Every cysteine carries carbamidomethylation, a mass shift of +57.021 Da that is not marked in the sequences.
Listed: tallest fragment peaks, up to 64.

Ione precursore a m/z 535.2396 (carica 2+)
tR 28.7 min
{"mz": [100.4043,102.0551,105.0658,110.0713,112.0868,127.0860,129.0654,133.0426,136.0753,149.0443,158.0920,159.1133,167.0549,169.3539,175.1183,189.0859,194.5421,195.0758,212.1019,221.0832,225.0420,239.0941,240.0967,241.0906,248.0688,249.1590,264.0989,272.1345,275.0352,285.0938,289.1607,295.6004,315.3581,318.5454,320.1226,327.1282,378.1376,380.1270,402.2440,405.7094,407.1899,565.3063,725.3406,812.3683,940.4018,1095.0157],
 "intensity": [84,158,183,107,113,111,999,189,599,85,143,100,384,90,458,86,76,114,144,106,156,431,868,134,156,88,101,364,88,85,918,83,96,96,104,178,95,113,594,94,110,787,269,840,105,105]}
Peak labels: 102.0551 [a1+], 112.0868 [immonium R-NH3], 133.0426 [immonium C(cam)], 136.0753 [immonium Y], 158.0920 [y1-NH3+], 175.1183 [y1+], 240.0967 [b2-H2O+], 248.0688 [SC internal], 272.1345 [y2-NH3+], 289.1607 [y2+], 327.1282 [b3-H2O+], 402.2440 [y3+], 565.3063 [y4+], 725.3406 [y5+], 812.3683 [y6+]
Match: EQSCYLNR (0.99)
Mods: only the fixed ones
Molecular formula: C43H68N14O16S
Calculated monoisotopic mass: 1068.4658 Da
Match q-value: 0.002
Protein: Bm8718 (Bm8718, A0A0J9XMP1)
Location: 75-82
Measured neutral mass: 1068.465 Da

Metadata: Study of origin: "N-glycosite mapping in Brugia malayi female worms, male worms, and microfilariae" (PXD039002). The sample was sourced from Brugia malayi. Recorded for this sample: material: whole worms; time: adult female; treatment: PNGase F deglycosylation in 18O water; extract: total tryptic peptides (no enrichment). Cleavage enzyme: trypsin. Data were collected with HCD fragmentation on Q Exactive.